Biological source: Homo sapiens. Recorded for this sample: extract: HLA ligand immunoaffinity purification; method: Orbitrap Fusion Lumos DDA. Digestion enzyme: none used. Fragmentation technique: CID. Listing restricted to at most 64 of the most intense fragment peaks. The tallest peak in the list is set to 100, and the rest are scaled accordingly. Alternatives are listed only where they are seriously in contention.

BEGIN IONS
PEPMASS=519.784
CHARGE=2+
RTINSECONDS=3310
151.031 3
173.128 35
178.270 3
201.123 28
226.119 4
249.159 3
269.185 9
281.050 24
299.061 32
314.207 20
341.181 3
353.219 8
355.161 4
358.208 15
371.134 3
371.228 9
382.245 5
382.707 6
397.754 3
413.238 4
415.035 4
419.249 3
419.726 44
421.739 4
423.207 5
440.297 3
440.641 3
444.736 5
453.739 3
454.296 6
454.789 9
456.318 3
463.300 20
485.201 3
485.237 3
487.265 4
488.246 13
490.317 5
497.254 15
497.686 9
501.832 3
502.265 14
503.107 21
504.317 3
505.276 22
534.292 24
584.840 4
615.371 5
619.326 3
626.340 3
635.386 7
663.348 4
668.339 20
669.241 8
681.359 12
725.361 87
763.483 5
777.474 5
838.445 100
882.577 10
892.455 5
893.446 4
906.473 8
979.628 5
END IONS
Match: SLLGYFPNK (firm)
Matched intensity: 59%; Bond coverage: 6 of 8; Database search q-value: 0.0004
Ions assigned: [(358.208, "y3"), (505.276, "y4"), (668.339, "y5"), (725.361, "y6"), (838.445, "y7"), (419.726, "y7^2"), (201.123, "b2"), (314.207, "b3"), (371.228, "b4"), (534.292, "b5"), (681.359, "b6"), (892.455, "b8"), (341.181, "y3-NH3"), (487.265, "y4-H2O"), (488.246, "y4-NH3"), (353.219, "b4-H2O"), (663.348, "b6-H2O"), (173.128, "a2")]
Likely co-fragmented peptide: KFM[Oxidation]PVSSLI [z=2] - y4 419.249, b3 423.207, y6 615.371, b5 619.326, b8 906.473